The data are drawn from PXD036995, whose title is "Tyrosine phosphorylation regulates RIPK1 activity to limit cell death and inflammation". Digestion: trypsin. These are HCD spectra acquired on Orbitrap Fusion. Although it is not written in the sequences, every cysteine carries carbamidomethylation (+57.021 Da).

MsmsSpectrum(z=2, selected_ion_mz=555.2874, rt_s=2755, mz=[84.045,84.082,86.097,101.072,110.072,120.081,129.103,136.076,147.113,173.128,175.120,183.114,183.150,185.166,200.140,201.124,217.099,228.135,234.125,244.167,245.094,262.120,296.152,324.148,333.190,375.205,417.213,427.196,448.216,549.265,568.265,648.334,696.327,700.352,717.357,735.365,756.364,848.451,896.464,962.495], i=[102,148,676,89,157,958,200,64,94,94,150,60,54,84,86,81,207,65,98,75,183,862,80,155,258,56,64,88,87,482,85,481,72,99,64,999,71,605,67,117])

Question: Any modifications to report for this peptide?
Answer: No modifications to list.

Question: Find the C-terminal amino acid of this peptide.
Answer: Arginine, symbol R.

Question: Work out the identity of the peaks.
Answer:
- 175.120: y1
- 333.190: y3
- 448.216: y4
- 549.265: y5
- 648.334: y6
- 735.365: y7
- 848.451: y8
- 962.495: y9
- 262.120: b2
- 375.205: b3
- 717.357: y7-H2O
- 245.094: b2-NH3
- 234.125: a2
- 173.128: int(LS-CO)
- 183.114: int(LS-H2O)
- 200.140: int(NL-CO)
- 201.124: int(LS)
- 228.135: int(NL)
- 86.097: immonium L/I
- 120.081: immonium F

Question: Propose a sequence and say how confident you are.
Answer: FNLSVTDASR, near certain